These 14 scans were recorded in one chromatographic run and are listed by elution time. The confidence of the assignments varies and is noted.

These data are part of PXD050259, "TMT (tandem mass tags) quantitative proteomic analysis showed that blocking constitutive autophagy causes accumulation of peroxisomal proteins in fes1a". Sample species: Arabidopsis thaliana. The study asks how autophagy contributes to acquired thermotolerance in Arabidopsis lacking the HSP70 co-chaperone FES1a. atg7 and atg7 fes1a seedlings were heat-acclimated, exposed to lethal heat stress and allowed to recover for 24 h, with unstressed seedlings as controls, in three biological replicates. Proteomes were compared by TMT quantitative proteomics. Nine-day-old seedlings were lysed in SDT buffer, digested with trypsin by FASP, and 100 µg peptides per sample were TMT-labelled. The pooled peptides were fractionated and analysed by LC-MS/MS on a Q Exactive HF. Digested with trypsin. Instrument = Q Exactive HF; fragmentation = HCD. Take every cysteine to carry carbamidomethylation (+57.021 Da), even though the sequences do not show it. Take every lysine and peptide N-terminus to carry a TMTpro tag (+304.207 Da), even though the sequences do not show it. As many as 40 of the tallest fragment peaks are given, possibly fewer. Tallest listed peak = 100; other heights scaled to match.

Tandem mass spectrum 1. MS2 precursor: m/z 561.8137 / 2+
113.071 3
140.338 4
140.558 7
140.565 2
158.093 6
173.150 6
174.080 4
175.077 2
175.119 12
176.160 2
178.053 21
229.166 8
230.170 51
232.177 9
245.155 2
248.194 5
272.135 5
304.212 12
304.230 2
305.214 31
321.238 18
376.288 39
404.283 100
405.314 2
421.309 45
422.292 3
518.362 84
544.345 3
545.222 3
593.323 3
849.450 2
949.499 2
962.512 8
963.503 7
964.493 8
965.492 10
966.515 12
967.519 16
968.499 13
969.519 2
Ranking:
1. SSNAGQVR, 0.30
2. SNSQRAR, 0.15
More than one peptide fits the precursor and some of the fragments.
What each peak is (first sequence):
175.119: y1 +R
593.323: b3 +SSN
849.450: b6 +AGQ
158.093: y1-NH3
305.214: tag ion

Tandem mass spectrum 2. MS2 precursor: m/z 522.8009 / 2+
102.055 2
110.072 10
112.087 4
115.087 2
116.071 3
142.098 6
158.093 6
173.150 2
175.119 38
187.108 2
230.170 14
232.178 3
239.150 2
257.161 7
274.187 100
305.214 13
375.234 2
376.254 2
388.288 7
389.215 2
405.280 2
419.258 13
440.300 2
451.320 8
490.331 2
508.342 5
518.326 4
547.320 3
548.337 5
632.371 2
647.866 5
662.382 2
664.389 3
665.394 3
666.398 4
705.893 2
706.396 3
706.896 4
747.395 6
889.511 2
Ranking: unassigned

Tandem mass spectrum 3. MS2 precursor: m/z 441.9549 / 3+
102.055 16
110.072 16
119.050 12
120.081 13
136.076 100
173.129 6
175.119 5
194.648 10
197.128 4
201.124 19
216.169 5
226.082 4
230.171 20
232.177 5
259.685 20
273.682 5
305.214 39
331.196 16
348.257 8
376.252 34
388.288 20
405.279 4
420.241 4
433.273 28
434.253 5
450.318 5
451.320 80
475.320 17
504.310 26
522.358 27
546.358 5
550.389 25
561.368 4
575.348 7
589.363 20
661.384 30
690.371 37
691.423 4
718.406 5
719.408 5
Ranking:
1. AVADVLK, 0.70
2. AVADVIK, 0.10
Mass alone cannot separate the I and L versions.
What each peak is (first sequence):
451.320: y1 +K
376.252: b1 +A
475.320: b2 +V
546.358: b3 +A
661.384: b4 +D
348.257: a1
305.214: tag ion

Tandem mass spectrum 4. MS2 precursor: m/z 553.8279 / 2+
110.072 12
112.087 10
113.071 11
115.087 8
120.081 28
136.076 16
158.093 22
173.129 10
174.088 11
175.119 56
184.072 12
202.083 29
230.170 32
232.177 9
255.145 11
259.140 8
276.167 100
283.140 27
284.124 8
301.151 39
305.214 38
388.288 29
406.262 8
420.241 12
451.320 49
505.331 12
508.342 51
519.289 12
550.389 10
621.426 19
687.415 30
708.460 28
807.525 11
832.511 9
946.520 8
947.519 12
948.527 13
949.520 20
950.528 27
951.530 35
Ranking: unassigned

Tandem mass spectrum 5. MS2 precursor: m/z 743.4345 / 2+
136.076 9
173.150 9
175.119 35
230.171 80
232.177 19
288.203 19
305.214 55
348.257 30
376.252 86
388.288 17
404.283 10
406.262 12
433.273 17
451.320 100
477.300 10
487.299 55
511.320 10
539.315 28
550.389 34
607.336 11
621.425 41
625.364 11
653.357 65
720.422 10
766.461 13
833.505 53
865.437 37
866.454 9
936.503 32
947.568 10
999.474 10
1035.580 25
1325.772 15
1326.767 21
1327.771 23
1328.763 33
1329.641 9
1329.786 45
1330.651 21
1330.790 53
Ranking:
1. AYNPDAVK, 0.90
Calculated monoisotopic mass: 1484.8484 Da | Order not fixed by the main ion series: P4-D5
What each peak is:
451.320: y1 +K
550.389: y2 +V
621.425: y3 +A
833.505: y5 +PD
376.252: b1 +A
539.315: b2 +Y
653.357: b3 +N
865.437: b5 +PD
348.257: a1
511.320: a2
625.364: a3
136.076: Imm-Y
305.214: tag ion

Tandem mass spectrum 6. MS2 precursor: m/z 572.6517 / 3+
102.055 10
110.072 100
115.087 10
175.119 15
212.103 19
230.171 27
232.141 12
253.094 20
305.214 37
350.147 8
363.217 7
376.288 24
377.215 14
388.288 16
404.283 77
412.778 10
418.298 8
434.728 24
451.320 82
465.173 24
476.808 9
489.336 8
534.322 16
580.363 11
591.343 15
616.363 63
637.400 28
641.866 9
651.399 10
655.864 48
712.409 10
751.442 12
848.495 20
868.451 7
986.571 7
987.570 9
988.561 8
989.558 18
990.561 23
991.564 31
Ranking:
1. VPDHDPNWK, 0.98
Calculated monoisotopic mass: 1714.9288 Da | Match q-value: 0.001 | Order not fixed by the main ion series: P2-D3
What each peak is:
451.320: y1 +K
637.400: y2 +W
751.442: y3 +N
848.495: y4 +P
404.283: b1 +V
616.363: b3 +PD
377.215: b4 2+ +H
868.451: b5 +D
434.728: b5 2+
376.288: a1
212.103: internal PN
253.094: internal DH
350.147: internal PDH
465.173: internal PDHD
110.072: Imm-H
305.214: tag ion

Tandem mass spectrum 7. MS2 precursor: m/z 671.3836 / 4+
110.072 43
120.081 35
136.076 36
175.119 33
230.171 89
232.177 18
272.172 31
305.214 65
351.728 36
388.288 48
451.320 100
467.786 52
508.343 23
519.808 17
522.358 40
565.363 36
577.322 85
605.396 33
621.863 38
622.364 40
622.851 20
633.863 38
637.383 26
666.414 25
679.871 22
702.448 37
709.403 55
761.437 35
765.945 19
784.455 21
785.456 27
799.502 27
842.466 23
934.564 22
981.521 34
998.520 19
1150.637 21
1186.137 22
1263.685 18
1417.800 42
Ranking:
1. KGENDLPGLTDTEKPR, 0.90
Calculated monoisotopic mass: 2681.5170 Da | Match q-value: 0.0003 | Order not fixed by the main ion series: K1-D5, P7-L9, T10-D11, T12-K14
What each peak is:
175.119: y1 +R
272.172: y2 +P
934.564: y5 +TEK
467.786: y5 2+
1150.637: y7 +TD
1417.800: y10 +PGL
709.403: y10 2+
765.945: y11 2+ +L
981.521: b13-NH3 2+
305.214: tag ion

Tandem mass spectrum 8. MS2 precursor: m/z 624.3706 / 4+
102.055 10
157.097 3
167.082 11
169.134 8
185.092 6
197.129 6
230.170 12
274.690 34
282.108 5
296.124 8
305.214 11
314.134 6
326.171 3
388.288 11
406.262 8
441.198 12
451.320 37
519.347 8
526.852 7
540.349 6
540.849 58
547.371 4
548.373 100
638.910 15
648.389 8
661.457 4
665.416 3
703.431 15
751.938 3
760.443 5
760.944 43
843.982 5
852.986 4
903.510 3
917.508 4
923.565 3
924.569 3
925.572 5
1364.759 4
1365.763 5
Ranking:
1. TIEKPVEDPSELPK, 0.99
Calculated monoisotopic mass: 2493.4512 Da | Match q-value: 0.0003 | Order not fixed by the main ion series: P5-V6, P9-S10
What each peak is:
451.320: y1 +K
548.373: y2 +P
274.690: y2 2+
661.457: y3 +L
406.262: b1 +T
519.347: b2 +I
648.389: b3 +E
540.849: b4 2+ +K
638.910: b6 2+ +PV
703.431: b7 2+ +E
760.944: b8 2+ +D
852.986: b10 2+ +PS
917.508: b11 2+ +E
751.938: b8-H2O 2+
843.982: b10-H2O 2+
157.097: internal PS-CO
167.082: internal PS-H2O
169.134: internal PV-CO
185.092: internal PS
197.129: internal PV
296.124: internal PSE-H2O
314.134: internal PSE
326.171: internal PVE
441.198: internal PVED
102.055: Imm-E
305.214: tag ion

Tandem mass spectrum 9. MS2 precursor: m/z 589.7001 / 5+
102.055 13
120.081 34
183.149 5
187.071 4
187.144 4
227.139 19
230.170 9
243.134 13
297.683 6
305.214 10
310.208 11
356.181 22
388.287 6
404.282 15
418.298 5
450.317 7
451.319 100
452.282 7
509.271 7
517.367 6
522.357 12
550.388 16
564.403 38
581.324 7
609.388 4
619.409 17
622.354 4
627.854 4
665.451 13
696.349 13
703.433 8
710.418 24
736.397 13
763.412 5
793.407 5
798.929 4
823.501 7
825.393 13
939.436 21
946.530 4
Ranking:
1. M[Oxidation]GINPIM[Oxidation]MSAGELESGNAGEPAK, 0.50
2. M[Oxidation]GINPIMM[Oxidation]SAGELESGNAGEPAK, 0.40
These differ only in where the modification sits.
What each peak is (first sequence):
451.319: y1 +K
522.357: y2 +A
619.409: y3 +P
310.208: y3 2+
509.271: b2 +M[Oxidation]G
622.354: b3 +I
736.397: b4 +N
946.530: b6 +PI
102.055: Imm-E
305.214: tag ion

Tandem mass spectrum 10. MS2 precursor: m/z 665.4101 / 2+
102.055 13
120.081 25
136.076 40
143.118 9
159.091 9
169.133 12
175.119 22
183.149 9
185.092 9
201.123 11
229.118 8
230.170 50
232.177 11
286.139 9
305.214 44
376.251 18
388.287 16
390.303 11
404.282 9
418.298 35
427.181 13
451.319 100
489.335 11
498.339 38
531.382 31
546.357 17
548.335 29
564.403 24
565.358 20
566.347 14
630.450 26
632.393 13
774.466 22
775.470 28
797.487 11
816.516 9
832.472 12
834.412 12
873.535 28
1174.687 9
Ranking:
1. LDLADLPIR, 0.50
What each peak is:
175.119: y1 +R
498.339: y4 +LPI
797.487: y7 +LAD
418.298: b1 +L
832.472: b5
390.303: a1
305.214: tag ion

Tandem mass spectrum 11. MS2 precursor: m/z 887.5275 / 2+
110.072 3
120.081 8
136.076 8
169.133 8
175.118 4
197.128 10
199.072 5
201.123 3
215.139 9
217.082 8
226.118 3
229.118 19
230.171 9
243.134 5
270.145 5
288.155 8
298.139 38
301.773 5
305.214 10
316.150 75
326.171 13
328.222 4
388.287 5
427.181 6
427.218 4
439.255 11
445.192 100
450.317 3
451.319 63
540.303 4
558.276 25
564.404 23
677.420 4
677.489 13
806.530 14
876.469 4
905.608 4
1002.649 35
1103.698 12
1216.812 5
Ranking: no confident match

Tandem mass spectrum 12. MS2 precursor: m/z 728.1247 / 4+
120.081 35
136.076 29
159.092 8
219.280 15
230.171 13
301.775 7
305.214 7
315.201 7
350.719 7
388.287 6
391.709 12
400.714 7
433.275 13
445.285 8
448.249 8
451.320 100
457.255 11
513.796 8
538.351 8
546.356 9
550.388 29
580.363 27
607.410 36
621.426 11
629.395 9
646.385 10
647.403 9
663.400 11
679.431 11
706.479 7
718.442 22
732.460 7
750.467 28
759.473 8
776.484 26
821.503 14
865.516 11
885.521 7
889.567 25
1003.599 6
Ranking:
1. QLTAFGSDDGTVWDDGAYVGVK, 0.90
Calculated monoisotopic mass: 2908.4740 Da | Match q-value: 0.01 | Order not fixed by the main ion series: G6-Y18
What each peak is:
451.320: y1 +K
550.388: y2 +V
607.410: y3 +G
706.479: y4 +V
433.275: b1 +Q
546.356: b2 +L
647.403: b3 +T
718.442: b4 +A
865.516: b5 +F
629.395: b3-H2O
120.081: Imm-F
136.076: Imm-Y
159.092: Imm-W
305.214: tag ion

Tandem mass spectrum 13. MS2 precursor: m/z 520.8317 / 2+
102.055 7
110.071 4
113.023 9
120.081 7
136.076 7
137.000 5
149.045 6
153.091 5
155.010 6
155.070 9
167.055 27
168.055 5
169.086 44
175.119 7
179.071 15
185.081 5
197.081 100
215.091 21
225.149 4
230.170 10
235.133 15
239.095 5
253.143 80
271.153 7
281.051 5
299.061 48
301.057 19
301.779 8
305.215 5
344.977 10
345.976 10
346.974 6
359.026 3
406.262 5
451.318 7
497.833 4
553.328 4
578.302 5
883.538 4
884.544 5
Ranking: unknown

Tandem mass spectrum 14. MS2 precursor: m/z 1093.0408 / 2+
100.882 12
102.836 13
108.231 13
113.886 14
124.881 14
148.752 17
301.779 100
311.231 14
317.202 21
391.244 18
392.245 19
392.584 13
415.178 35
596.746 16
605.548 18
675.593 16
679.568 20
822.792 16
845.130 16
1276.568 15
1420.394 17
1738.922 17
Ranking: unassigned